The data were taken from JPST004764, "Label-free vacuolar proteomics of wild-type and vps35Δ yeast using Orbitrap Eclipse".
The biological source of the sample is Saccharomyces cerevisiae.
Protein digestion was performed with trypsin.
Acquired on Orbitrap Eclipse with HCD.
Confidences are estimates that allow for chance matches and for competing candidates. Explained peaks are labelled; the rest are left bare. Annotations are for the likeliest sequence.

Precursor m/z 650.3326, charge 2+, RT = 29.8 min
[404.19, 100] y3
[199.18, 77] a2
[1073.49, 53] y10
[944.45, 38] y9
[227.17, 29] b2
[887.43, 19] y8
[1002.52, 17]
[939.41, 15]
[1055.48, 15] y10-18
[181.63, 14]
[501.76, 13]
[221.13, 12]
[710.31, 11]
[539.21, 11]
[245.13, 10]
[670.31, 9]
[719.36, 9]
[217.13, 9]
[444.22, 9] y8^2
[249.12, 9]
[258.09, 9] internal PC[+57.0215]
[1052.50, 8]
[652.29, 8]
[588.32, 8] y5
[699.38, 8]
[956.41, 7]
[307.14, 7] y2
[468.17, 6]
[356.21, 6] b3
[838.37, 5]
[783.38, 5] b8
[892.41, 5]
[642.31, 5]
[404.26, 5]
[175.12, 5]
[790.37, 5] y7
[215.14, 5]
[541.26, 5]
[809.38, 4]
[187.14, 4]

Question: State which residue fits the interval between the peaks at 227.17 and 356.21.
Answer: The residue matching the gap of 129.04 is glutamate (E), residue mass 129.04.

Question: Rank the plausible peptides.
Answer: LIEGPSDAIPC[+57.0215]K
Confidence: confident

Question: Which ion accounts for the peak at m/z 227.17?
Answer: m/z 227.17 = b2; the first 2 residues (LI), charge 1+.

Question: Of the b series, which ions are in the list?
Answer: b2, b3 and b8.

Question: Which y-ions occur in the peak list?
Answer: y2, y3, y5, y7, y8, y9 and y10.

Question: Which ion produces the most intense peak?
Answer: The ion y3 accounts for m/z 404.19: the last 3 residues (PCK), charge 1+.